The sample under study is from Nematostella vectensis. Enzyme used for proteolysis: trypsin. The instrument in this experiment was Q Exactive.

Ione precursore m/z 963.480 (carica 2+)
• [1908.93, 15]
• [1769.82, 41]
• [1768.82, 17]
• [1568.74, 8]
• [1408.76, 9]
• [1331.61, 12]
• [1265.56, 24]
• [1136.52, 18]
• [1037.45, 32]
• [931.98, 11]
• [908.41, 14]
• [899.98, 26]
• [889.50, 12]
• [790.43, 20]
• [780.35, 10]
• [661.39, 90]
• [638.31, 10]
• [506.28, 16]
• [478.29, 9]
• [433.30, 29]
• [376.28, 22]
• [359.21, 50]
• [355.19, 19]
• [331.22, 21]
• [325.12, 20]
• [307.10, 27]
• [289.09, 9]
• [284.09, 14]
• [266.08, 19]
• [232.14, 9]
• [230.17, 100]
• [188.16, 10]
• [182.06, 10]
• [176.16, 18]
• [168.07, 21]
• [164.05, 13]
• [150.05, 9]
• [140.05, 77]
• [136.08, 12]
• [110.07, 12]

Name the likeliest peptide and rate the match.
(+229.16)-EFC(+57.02)NQEVEPMGK(+229.16)
Certainty: near certain

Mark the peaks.
230.17: tag ion | 331.22: a1+ | 359.21: b1+ | 376.28: y1+ | 433.30: y2+ | 478.29: a2+ | 506.28: b2+ | 638.31: a3+ | 661.39: y4+ | 780.35: b4+ | 790.43: y5+ | 889.50: y6+ | 908.41: b5+ | 1037.45: b6+ | 1136.52: b7+ | 1265.56: b8+

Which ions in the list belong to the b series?
b1, b2, b4, b5, b6, b7 and b8.

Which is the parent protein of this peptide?
ubiquitinyl hydrolase 1 (NEMVEDRAFT_v1g96243, A7RWX6), residues 130 to 141.